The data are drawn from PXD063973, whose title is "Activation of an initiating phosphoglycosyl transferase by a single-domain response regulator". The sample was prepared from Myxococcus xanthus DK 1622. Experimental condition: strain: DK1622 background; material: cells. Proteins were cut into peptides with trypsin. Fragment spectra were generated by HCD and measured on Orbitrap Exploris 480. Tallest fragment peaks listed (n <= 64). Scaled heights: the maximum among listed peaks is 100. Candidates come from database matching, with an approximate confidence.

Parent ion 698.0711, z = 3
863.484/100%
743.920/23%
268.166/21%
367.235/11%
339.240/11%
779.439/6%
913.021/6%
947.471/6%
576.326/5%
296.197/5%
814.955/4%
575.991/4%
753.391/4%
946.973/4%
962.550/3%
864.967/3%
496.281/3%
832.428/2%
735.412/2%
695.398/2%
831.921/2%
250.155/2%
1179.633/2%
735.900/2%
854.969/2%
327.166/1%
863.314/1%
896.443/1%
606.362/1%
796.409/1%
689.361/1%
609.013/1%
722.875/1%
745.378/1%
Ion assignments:
y(13)(2+) 695.398
y(14)(2+) 743.920
y(15)(2+) 779.439
y(16)(2+) 814.955
y(17)(2+) 863.484
y(18)(2+) 913.021
y(18)(3+) 609.013
y(19)(2+) 962.550
b(3) 268.166
b(4) 367.235
b(7) 606.362
y(14)-NH3(2+) 735.412
y(17)-NH3(2+) 854.969
b(3)-H2O 250.155
a(4) 339.240
int PVV 296.197
Call: APVVPAAPPPRPVQAAPVMAR
Match confidence: 90%
Elemental formula: C95H158N28O23S; Error: +6.7 ppm; Bonds covered: 7 of 20; Protein match: DnaJ domain protein (MXAN_6013, Q1CZM5); Location: 101-121; Taxon: Myxococcus xanthus; Observed mass: 2091.191 Da; Order not fixed by the main ion series: A1-P2, P9-R21